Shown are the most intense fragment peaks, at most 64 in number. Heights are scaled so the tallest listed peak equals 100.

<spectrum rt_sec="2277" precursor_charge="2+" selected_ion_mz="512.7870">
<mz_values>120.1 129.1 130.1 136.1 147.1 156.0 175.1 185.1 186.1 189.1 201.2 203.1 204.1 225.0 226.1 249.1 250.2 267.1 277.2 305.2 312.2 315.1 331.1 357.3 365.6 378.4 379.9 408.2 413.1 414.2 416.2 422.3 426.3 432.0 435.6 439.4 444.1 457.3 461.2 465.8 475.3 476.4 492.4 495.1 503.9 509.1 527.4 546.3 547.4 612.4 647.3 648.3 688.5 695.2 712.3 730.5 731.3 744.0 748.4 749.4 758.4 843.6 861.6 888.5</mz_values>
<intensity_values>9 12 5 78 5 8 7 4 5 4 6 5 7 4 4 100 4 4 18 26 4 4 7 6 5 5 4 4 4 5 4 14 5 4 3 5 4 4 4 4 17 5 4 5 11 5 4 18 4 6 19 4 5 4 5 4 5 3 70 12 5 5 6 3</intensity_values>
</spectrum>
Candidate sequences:
- YLTTAGITGK 99%
Modifications: none; Calculated mass: 1023.5601 Da; Precursor mass error: -0.6 ppm; Share of listed intensity explained: 59%; Backbone bonds with an ion: 8 of 9; Protein match: Peptidase M48 (NS258_01590, A0A147JCU5); Protein positions: 170-179
Marked peaks: y1-H2O 129.1, y1 147.1, y2-H2O 186.1, y2 204.1, a2 249.1, b2 277.2, y3 305.2, b3 378.4, y9-H2O(2+) 422.3, y5-H2O 457.3, b4-H2O 461.2, y5 475.3, y5+i 476.4, precursor-H2O(2+) 503.9, y6 546.3, y6+i 547.4, y7 647.3, y7+i 648.3, y8-H2O 730.5, y8 748.4, y8+i 749.4, y9-H2O 843.6, y9 861.6

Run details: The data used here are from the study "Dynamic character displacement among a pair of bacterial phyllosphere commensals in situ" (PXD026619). The study covers Rhizobium sp. Leaf68 and Sphingomonas sp. Leaf257. For digestion, trypsin was used. The fragmentation method was HCD, and the measurements were made on Orbitrap Fusion. Expect fragment mass errors of up to 0.5 m/z.